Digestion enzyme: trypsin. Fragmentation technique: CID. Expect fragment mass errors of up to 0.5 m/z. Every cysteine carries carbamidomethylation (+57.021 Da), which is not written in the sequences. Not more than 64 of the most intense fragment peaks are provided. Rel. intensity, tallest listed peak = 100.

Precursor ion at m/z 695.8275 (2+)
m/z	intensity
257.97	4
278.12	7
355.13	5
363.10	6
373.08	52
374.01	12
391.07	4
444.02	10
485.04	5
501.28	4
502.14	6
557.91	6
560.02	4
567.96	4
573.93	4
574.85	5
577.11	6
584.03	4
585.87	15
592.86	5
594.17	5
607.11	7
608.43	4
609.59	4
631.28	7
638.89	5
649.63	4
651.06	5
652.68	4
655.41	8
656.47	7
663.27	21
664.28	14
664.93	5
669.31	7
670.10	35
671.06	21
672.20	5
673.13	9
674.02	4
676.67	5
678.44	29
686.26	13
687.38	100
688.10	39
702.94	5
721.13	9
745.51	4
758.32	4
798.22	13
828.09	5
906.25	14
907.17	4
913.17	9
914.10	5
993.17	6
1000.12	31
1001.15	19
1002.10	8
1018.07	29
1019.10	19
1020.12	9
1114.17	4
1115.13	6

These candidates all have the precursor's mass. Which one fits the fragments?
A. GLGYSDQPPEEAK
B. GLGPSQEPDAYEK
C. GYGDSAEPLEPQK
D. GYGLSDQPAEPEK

Answer: D
Matched b and y ion counts: 7 for A, 2 for B, 4 for C and 13 for D.

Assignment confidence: 0.99
Fragment matches: y3 at 373.08; y4 at 502.14; y6 at 670.10; y7 at 798.22; y8 at 913.17; y9 at 1000.12; y11++ at 585.87; b4 at 391.07; b7 at 721.13; b10 at 1018.07; y2-H2O at 257.97; y4-NH3 at 485.04; a4 at 363.10; y3 isotope at 374.01; y8 isotope at 914.10; y9 isotope at 1001.15; b10 isotope at 1019.10